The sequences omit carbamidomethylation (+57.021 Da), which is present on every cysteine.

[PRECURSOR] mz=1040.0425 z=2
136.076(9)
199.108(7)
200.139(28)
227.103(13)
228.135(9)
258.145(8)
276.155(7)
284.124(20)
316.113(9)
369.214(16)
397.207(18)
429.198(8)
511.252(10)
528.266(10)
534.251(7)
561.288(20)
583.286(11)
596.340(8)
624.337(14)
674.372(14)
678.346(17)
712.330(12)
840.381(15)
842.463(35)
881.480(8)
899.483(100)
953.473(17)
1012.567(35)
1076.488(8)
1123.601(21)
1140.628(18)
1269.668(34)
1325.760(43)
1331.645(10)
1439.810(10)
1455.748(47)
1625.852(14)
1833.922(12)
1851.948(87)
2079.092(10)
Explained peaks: 276.16 (y2+), 561.29 (y5+), 674.37 (y6+), 842.46 (y8+), 899.48 (y9+), 1012.57 (y10+), 1140.63 (y11+), 1269.67 (y12+), 1455.75 (y13+), 1625.85 (y15+), 1851.95 (y17+), 228.14 (b2+), 511.25 (b5+), 624.34 (b6+), 258.15 (y2-H2O+), 881.48 (y9-H2O+), 1123.60 (y11-NH3+), 1833.92 (y17-H2O+), 200.14 (a2+), 596.34 (a6+), 199.11 (internal PE-CO), 227.10 (internal PE), 284.12 (internal PEG), 397.21 (internal LPEG), 583.29 (internal PEGLW), 712.33 (internal PEGLWE)
Putative peptide: NLPEGLWEQIGPALGDIEK, very high, 99%
Mass error: +1.0 ppm
Matched intensity: 76%
Cleavages seen: 12 of 18
Stretches of unproven order: N1-L2, P3-E4, P12-A13, G15-I17, E18-K19

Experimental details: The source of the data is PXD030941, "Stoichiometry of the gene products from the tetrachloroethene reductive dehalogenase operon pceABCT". Digestion protease: trypsin. MS instrument: Orbitrap Exploris 480.